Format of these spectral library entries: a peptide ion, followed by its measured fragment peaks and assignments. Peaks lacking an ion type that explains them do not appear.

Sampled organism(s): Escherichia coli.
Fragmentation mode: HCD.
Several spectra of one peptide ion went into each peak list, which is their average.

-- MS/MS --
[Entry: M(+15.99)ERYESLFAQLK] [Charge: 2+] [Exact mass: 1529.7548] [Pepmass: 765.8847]
"Mass","Rel. Int. (%)","label"
"120.081","67","imm(F)"
"129.102","81","y1-H2O"
"130.086","34","y1-NH3"
"136.076","24","imm(Y)"
"147.113","60","y1"
"242.186","8","y2-H2O"
"260.197","37","y2"
"332.193","9","int LFA"
"360.224","19","y6^2"
"388.255","8","y3"
"459.292","11","y4"
"463.208","9","b7^2"
"536.742","13","b8^2"
"572.258","12","b9^2"
"733.886","100","precursor-CH4SO^2"
"861.414","8","b7-CH4SO"
"925.408","29","b7"
"1072.477","15","b8"
"1079.507","10","b9-CH4SO"
"1143.513","22","b9"
"1207.570","12","b10-CH4SO"
"1271.574","17","b10"
Confidence: secure, 99%

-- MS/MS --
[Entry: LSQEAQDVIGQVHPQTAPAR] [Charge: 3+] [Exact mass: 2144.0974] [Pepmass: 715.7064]
"Mass","Rel. Int. (%)","label"
"173.129","5","a2"
"175.119","17","y1"
"200.104","12","int AQ"
"201.087","5","int EA"
"201.123","7","b2"
"216.098","20","int SQ"
"240.098","5","int QE-H2O"
"244.092","8","int QD"
"258.108","9","int QE"
"299.172","6","int IGQ"
"311.171","9","b3-H2O"
"315.131","12","int AQD"
"329.184","6","b3"
"343.161","6","int QDV"
"343.208","16","y3"
"345.141","10","int SQE"
"414.197","7","int AQDV"
"414.249","5","y4"
"416.177","6","int SQEA"
"422.211","7","int GQVH"
"430.235","5","y8-H2O^2"
"439.237","12","y8^2"
"458.222","6","b4"
"515.297","5","y5"
"581.312","39","y11^2"
"637.853","30","y12^2"
"687.384","20","y13^2"
"740.405","100","y7"
"744.899","25","y14^2"
"799.918","5","y15-H2O^2"
"800.419","17","y15-NH3^2"
"808.927","9","y15^2"
"844.446","15","y16^2"
"860.427","5","y8-NH3"
"877.465","43","y8"
"976.535","17","y9"
"1161.610","33","y11"
Confidence: secure, 99%